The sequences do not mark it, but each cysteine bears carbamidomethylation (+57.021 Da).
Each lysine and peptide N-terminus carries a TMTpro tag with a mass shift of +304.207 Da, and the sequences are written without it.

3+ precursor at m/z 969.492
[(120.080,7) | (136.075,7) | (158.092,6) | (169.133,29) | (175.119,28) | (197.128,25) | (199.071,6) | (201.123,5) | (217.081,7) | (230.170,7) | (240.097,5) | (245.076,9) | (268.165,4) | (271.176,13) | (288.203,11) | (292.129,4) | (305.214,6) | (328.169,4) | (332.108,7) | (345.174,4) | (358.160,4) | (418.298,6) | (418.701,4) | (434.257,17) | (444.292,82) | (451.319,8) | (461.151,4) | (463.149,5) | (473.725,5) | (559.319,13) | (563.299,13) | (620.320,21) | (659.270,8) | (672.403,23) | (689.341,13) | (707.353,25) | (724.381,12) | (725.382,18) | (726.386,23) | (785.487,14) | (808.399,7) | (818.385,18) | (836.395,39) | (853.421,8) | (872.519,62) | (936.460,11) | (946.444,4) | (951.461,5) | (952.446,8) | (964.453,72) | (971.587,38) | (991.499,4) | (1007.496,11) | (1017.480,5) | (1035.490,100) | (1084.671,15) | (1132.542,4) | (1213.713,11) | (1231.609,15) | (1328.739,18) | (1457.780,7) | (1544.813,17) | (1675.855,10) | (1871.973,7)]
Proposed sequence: EEGSEQAPVMSEDELVSIIDGVLR
Probability correct: 0.99
Elemental formula: C117[13C]7H205N29[15N]2O46S; Backbone bonds with an ion: 22 of 23; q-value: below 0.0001; Protein match: Multiple coagulation factor deficiency protein 2 homolog (Mcfd2, Q8K5B2); Order not fixed by the main ion series: G21-V22
Peak annotations: 158.092 is y1-NH3 | 169.133 is int. PV-CO | 175.119 is y1 | 197.128 is int. PV | 199.071 is int. SE-H2O | 201.123 is int. SI | 217.081 is int. SE | 245.076 is int. ED | 268.165 is int. APV | 271.176 is y2-NH3 | 288.203 is y2 | 305.214 is tag ion | 328.169 is int. PVM | 332.108 is int. SED | 358.160 is int. DEL | 434.257 is b1 | 444.292 is y4 | 461.151 is int. SEDE | 463.149 is int. MSED | 559.319 is y5 | 563.299 is b2 | 620.320 is b3 | 659.270 is int. PVMSED | 672.403 is y6 | 689.341 is b4-H2O | 707.353 is b4 | 785.487 is y7 | 808.399 is a5 | 818.385 is b5-H2O | 836.395 is b5 | 872.519 is y8 | 936.460 is a6 | 946.444 is b6-H2O | 964.453 is b6 | 971.587 is y9 | 1007.496 is a7 | 1017.480 is b7-H2O | 1035.490 is b7 | 1084.671 is y10 | 1132.542 is b8 | 1213.713 is y11 | 1231.609 is b9 | 1328.739 is y12 | 1457.780 is y13 | 1544.813 is y14 | 1675.855 is y15 | 1871.973 is y17

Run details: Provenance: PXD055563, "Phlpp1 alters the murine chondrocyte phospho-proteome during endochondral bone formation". Organism: Mus musculus. Experimental condition: material: chondrocytes; extract: total protein (unenriched); fraction: 05. Protease used: trypsin. The mass spectrometer used for acquisition was Orbitrap Fusion Lumos.